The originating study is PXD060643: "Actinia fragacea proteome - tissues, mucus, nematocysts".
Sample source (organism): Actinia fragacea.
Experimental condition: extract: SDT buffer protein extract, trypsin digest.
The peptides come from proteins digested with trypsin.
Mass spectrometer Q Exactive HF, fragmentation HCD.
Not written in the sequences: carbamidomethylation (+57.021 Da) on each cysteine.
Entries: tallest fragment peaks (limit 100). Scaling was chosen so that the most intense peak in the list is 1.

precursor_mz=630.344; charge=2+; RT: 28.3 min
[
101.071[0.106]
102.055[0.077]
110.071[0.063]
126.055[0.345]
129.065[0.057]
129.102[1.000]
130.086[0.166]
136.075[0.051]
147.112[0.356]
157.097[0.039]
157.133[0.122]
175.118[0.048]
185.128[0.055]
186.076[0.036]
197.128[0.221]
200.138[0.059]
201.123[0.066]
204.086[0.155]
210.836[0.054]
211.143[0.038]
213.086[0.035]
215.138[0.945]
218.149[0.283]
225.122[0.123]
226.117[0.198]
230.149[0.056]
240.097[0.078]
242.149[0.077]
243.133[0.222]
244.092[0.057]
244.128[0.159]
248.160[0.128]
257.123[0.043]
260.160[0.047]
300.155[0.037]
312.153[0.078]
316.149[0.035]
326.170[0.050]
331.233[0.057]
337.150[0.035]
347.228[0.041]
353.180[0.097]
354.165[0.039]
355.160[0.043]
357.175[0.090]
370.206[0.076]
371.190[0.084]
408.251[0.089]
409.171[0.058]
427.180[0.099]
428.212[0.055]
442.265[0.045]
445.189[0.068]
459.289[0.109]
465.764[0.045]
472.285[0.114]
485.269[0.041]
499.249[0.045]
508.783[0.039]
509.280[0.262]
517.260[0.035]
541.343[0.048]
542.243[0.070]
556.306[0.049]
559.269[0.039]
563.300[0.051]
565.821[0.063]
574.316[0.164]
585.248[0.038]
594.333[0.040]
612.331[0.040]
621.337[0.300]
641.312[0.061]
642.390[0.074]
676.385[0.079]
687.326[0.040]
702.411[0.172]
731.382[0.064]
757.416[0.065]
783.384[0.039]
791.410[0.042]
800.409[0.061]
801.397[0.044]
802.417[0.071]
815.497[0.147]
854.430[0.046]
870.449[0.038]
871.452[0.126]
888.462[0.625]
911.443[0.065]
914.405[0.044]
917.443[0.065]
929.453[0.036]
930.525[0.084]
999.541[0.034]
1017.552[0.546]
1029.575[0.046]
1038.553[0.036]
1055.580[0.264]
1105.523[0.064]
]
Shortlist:
1. EISDLKDQLAK (prob. 99%)
Theoretical neutral mass: 1258.6769 Da
Intensity explained: 59%
Protein match: Rootletin-like isoform X1 (LOC116290534, A0A6P8HCS5)
Position in protein: 1348-1358
Precursor neutral mass: 1258.673 Da
Stretches of unproven order: none
Assigned peaks: 101.071 is imm. Q, 102.055 is a1+, 129.102 is y1-H2O+, 130.086 is y1-NH3+, 147.112 is y1+, 157.133 is int LA-CO, 185.128 is int LA, 200.138 is y2-H2O+, 201.123 is y2-NH3+, 215.138 is a2+, 218.149 is y2+, 225.122 is b2-H2O+, 242.149 is int QL, 243.133 is b2+, 244.092 is int DQ, 244.128 is int KD, 312.153 is b3-H2O+, 316.149 is int ISD, 331.233 is y3+, 357.175 is int DQL, 408.251 is y7++, 427.180 is b4-H2O+, 428.212 is int DQLA, 442.265 is y4-NH3+, 445.189 is b4+, 459.289 is y4+, 465.764 is y8++, 485.269 is int LKDQ, 509.280 is y9++, 556.306 is y5-H2O+, 565.821 is y10++, 574.316 is y5+, 621.337 is precursor-H2O++, 702.411 is y6+, 783.384 is b7-H2O+, 801.397 is b7+, 815.497 is y7+, 911.443 is b8-H2O+, 929.453 is b8+, 930.525 is y8+, 999.541 is y9-H2O+, 1017.552 is y9+